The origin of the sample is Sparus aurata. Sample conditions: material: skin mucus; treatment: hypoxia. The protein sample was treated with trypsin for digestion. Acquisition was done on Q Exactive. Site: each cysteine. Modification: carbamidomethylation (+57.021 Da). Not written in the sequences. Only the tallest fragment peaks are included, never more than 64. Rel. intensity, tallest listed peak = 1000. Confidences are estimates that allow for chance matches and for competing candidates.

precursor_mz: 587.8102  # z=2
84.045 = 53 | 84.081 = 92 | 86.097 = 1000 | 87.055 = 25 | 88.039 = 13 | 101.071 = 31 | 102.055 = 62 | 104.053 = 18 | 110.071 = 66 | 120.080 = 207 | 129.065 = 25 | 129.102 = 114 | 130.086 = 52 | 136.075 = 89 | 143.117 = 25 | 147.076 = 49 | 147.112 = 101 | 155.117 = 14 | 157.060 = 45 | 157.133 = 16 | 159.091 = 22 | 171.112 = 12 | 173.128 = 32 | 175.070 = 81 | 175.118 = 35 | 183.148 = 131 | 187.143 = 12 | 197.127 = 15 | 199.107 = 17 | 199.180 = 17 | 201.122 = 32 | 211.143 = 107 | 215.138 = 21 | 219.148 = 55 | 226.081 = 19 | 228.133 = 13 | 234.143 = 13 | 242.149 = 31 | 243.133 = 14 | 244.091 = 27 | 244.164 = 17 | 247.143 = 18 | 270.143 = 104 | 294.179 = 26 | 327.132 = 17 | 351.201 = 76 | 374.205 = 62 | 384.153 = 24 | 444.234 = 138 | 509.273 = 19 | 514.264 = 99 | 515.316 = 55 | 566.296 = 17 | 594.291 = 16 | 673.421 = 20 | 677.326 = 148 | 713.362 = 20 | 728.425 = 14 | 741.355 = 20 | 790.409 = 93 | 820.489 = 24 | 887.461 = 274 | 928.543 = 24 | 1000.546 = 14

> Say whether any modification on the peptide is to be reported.
No.

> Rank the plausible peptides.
{"SSLPLYYGFK": "99%"}

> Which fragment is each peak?
86.097 imm L/I; 887.461 y7; 120.080 imm F; 677.326 y5; 444.234 y7^2; 183.148 internal LP-CO; 129.102 y1-H2O; 211.143 internal LP; 270.143 b3-H2O; 147.112 y1; 514.264 y4; 790.409 y6; 84.081 imm K-NH3; 136.075 imm Y; 175.070 b2; 351.201 y3; 374.205 internal PLY; 130.086 y1-NH3; 147.076 a2; 157.060 b2-H2O; 173.128 internal SL-CO; 201.122 internal SL; 294.179 y2; 384.153 internal YYG; 741.355 internal PLYYGF; 327.132 internal YY; 594.291 internal PLYYG; 1000.546 y8

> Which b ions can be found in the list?
b2.

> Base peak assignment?
m/z 86.097 is identified as imm L/I, representing the immonium ion of leucine or isoleucine.

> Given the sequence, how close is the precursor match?
The m/z should be 587.8108 in theory, so the error is -1.0 ppm.

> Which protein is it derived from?
Ubiquitin protein ligase E3 component n-recognin 4 (UBR4, A0A671TLH6), residues 880 to 889.